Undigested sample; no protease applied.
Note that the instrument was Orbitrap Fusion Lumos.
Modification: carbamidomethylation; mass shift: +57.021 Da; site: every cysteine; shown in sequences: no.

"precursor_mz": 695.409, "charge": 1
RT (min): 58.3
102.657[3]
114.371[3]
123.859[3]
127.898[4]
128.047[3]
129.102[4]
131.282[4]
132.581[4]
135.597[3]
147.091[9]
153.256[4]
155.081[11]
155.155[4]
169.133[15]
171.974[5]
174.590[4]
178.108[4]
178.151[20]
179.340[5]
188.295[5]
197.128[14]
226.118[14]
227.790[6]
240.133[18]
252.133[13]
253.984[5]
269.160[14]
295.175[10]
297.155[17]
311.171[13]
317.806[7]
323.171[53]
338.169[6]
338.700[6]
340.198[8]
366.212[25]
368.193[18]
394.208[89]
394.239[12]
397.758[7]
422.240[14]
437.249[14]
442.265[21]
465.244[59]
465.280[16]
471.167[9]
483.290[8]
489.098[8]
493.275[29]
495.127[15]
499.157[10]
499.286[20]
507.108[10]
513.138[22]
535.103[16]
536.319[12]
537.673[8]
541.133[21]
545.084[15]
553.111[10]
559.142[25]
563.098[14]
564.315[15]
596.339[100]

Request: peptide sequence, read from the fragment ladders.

Precursor m/z = 695.409, charge = 1+, neutral mass = 694.402 Da.

y series read C-terminus first; origin at water plus a proton (19.018):
y? 442.265: +423.247 = residues left unassigned
y? 499.286: +57.021 = G
y? 596.339: +97.053 = P
The whole peptide (MH+) lies 99.07 above the last y ion, matching V

The b-ion series, read from the N-terminus, with a start of 1.007 (one proton):
b2 197.128: +196.121 = a gap (could be P + V, in either order)
b? 422.240: +225.112 = a gap (could be P + Q, in either order)
b? 493.275: +71.035 = A
b? 564.315: +71.040 = A
Last b ion to whole peptide (MH+, less water): 113.08 = L/I

From b 422.240, y 442.265 and the neutral mass: 168.09 = a gap (could be A + P, in either order)

The steps fix VPG{168.09}AAL, where a mass stands for residues that they leave open. L = Leu or Ile.

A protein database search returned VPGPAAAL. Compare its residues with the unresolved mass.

PA accounts for the 168.09 gap (calc. 168.090).
Its calculated mass is 694.401 Da, and the precursor gives 694.402.

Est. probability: 99%
Annotation: a2 = 169.13, b2 = 197.13, int. GPA = 226.12, int. PAA = 240.13, int. PGP = 252.13, int. GPAA = 297.16, int. PAAA = 311.17, int. PGPA = 323.17, int. PGPAA = 394.21, b5 = 422.24, y5 = 442.27, int. PGPAAA = 465.24, a6 = 465.28, b6 = 493.28, y6 = 499.29, a7 = 536.32, b7 = 564.32, y7 = 596.34